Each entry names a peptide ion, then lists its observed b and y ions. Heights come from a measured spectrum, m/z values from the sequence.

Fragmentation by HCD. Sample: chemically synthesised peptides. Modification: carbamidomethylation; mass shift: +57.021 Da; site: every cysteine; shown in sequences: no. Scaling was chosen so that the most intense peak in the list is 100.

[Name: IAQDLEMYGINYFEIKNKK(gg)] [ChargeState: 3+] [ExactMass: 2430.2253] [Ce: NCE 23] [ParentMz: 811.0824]
m/z	Rel. Int.	assignment
185.128	16	b2
261.156	4	y1
313.187	17	b3
428.214	20	b4
503.294	4	y3
510.795	1	y7++
541.298	13	b5
592.327	3	y8++
631.389	3	y4
649.349	10	y9++
670.341	11	b6
705.891	5	y10++
734.401	48	y11++
801.381	6	b7
815.933	66	y12++
881.453	68	y13++
945.975	100	y14++
964.444	6	b8
1002.517	41	y15++
1020.584	3	y7
1021.466	1	b9
1060.030	76	y16++
1124.059	34	y17++
1134.550	2	b10
1159.578	28	y18++
1183.647	2	y8
1297.690	2	y9
//

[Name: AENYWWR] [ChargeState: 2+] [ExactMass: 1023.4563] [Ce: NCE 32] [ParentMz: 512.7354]
m/z	Rel. Int.	assignment
175.119	21	y1
201.087	46	b2
315.130	15	b3
355.674	2	y4++
361.198	37	y2
478.193	2	b4
547.278	53	y3
710.341	36	y4
824.384	100	y5
953.426	6	y6
//

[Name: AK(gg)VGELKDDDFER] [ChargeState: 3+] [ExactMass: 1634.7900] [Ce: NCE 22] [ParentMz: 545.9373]
m/z	Rel. Int.	assignment
175.119	3	y1
314.182	15	b2
413.251	11	b3
451.230	5	y3
462.707	6	y7++
478.264	2	b8++
519.249	30	y8++
535.777	2	b9++
566.257	3	y4
583.770	2	y9++
593.291	5	b10++
599.315	11	b5
612.281	42	y10++
661.815	100	y11++
681.284	3	y5
712.399	7	b6
731.346	2	b12++
782.884	5	y12++
796.311	16	y6
924.406	2	y7
//

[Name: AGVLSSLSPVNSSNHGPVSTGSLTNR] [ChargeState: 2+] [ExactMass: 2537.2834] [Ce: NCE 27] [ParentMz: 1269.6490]
m/z	Rel. Int.	assignment
175.119	19	y1
228.134	13	b3
289.162	9	y2
341.218	6	b4
390.210	16	y3
428.250	10	b5
503.294	10	y4
515.282	10	b6
590.326	10	y5
628.366	12	b7
647.347	26	y6
715.398	30	b8
748.395	21	y7
812.451	4	b9
814.393	5	y16++
835.427	52	y8
911.520	11	b10
912.453	78	y18++
955.969	58	y19++
1012.511	21	y20++
1025.563	7	b11
1031.548	45	y10
1056.027	26	y21++
1088.569	100	y11
1099.543	34	y22++
1112.595	6	b12
1156.085	20	y23++
1182.593	3	b25++
1199.627	4	b13
1205.620	6	y24++
1225.628	35	y12
1234.130	9	y25++
1313.670	8	b14
1339.671	14	y13
1426.703	13	y14
1450.729	46	b15
1507.750	20	b16
1513.735	17	y15
1627.778	20	y16
1703.871	13	b18
1823.899	55	y18
//

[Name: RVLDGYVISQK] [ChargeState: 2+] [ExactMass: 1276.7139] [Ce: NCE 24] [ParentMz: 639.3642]
m/z	Rel. Int.	assignment
147.113	38	y1
275.171	19	y2
362.203	77	y3
369.261	6	b3
402.224	12	b7++
458.766	16	b8++
475.287	26	y4
484.288	93	b4
502.282	13	b9++
574.356	5	y5
704.373	25	b6
794.441	71	y7
803.441	80	b7
909.468	4	y8
916.525	100	b8
1003.557	46	b9
1121.620	6	y10
1131.616	49	b10
//

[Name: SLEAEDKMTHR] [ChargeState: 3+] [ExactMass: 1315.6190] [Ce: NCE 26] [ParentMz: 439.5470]
m/z	Rel. Int.	assignment
175.119	7	y1
201.123	18	b2
312.178	3	y2
330.166	2	b3
336.684	4	y5++
394.198	8	y6++
413.226	9	y3
458.719	6	y7++
494.237	35	y8++
544.266	12	y4
558.759	100	y9++
615.301	9	y10++
672.361	5	y5
787.388	6	y6
916.431	3	y7
//

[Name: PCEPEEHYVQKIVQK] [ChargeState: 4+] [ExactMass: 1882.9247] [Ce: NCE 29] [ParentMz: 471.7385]
m/z	Rel. Int.	assignment
147.113	42	y1
244.166	21	y4++
258.091	53	b2
275.171	34	y2
308.213	10	y5++
372.242	3	y6++
374.240	100	y3
381.561	21	y9+++
387.133	80	b3
421.777	11	y7++
424.575	11	y10+++
440.169	81	b7++
484.186	16	b4
487.324	77	y4
499.940	32	y12+++
503.308	33	y8++
504.238	27	b12+++
521.700	82	b8++
571.235	52	b9++
571.838	30	y9++
579.947	7	b14+++
596.298	22	y14+++
613.229	34	b5
615.419	27	y5
635.264	53	b10++
636.359	12	y10++
699.311	27	b11++
700.880	6	y11++
742.271	23	b6
743.477	12	y6
749.407	94	y12++
755.853	8	b12++
842.546	9	y7
879.330	9	b7
1005.609	6	y8
1042.393	6	b8
1141.462	10	b9
1269.521	4	b10
//